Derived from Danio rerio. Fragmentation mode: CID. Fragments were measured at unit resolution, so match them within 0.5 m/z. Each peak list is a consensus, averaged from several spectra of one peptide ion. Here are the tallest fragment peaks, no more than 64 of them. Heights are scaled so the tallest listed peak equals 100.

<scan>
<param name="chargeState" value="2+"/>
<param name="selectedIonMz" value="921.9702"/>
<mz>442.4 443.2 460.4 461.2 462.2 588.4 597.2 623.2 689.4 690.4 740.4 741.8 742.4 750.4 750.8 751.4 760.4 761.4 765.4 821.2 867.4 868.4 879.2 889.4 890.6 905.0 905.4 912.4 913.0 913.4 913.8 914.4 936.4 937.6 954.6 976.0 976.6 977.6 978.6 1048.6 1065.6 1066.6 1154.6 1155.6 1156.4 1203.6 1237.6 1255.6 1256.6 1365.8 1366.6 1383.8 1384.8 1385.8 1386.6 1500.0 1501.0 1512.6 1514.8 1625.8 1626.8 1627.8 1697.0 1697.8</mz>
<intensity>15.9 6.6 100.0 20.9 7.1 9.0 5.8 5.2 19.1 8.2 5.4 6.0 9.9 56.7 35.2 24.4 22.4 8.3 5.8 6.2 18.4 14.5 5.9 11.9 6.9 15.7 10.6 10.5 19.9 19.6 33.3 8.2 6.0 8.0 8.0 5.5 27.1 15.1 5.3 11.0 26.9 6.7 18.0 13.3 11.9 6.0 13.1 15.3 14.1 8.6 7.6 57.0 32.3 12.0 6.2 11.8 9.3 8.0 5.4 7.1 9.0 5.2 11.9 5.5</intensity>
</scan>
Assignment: (ac)-DSVPAELLSEATQELAK (confident)
PTMs: acetylation on the N-terminus
Explained intensity: 72%
Marked peaks: {"y(4)": 460.4, "b(13)": 1383.8, "y(14)²⁺": 750.4, "precursor-NH3²⁺": 913.8, "b(13) M+1": 1384.8, "y(9)": 976.6, "b(10)-H2O": 1065.6, "y(7)": 760.4, "y(4) M+1": 461.2, "precursor-H2O²⁺": 913.0, "y(6)": 689.4, "b(8)": 867.4, "b(11)": 1154.6, "y(4)-H2O": 442.4, "b(12)": 1255.6, "y(9) M+1": 977.6, "b(12) M+1": 1256.6, "b(11) M+1": 1155.6, "b(12)-H2O": 1237.6, "y(8)": 889.4, "b(16)": 1697.0, "y(14)": 1500.0, "y(7)-H2O": 742.4, "y(14) M+1": 1501.0, "y(5)": 588.4, "b(15) M+1": 1626.8, "b(13)-H2O": 1365.8, "y(7) M+1": 761.4, "y(6) M+1": 690.4, "b(14)": 1512.6, "b(9)": 954.6, "b(15)": 1625.8, "y(8) M+1": 890.6, "b(10)-H2O M+1": 1066.6, "b(9)-H2O": 936.4, "b(16) M+1": 1697.8, "b(6)-H2O": 623.2}